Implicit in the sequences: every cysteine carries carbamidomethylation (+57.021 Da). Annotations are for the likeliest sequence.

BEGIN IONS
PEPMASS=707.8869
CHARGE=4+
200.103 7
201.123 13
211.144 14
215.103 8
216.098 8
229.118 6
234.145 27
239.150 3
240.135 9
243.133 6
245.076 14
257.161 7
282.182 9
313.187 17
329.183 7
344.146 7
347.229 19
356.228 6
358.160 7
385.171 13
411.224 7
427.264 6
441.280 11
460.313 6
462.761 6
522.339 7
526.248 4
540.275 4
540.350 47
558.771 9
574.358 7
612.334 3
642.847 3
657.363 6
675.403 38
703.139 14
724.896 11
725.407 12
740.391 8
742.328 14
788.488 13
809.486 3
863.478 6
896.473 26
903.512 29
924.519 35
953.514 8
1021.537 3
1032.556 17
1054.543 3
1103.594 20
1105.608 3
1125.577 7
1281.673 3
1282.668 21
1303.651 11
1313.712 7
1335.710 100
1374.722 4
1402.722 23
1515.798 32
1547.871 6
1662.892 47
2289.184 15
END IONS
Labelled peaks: y2 = 234.145; y3 = 347.229; y4 = 460.313; y5 = 574.358; y6 = 675.403; y7 = 788.488; y8 = 903.512; y9 = 1032.556; y10 = 1103.594; y12(2+) = 657.363; y15 = 1662.892; y16(2+) = 896.473; y21 = 2289.184; b3 = 313.187; b4 = 441.280; b5 = 540.350; b8 = 809.486; b9 = 924.519; b9(2+) = 462.761; b12 = 1303.651; b13 = 1402.722; b14 = 1515.798; b16(2+) = 863.478; b5-H2O = 522.339; a13 = 1374.722; int(AQ) = 200.103; int(LS) = 201.123; int(LP) = 211.144; int(TN) = 216.098; int(DL) = 229.118; int(LE) = 243.133; int(ED) = 245.076; int(QK) = 257.161; int(PLA) = 282.182; int(ITN) = 329.183; int(QKV) = 356.228; int(DLE) = 358.160; int(PTAD) = 385.171; int(PLAE) = 411.224; int(AQKV) = 427.264; int(PLAED) = 526.248
Peptide: LAQKVPTADLEDVLPLAEDITNILSK + a sodium ion in place of a proton (+21.982 Da) (site open)
P(correct): 90%
Other contenders: nothing close
From protein: Vitamin D-binding protein (GC, P02774); Species: Homo sapiens; Precursor neutral mass: 2827.518 Da

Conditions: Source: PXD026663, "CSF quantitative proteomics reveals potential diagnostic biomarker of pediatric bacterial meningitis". The specimen is from Homo sapiens. Conditions of this sample: material: cerebrospinal fluid. The enzyme used for digestion was trypsin. The spectra were recorded on Q Exactive. Fragment m/z values are singly charged equivalents where a charge could be assigned, and as recorded otherwise.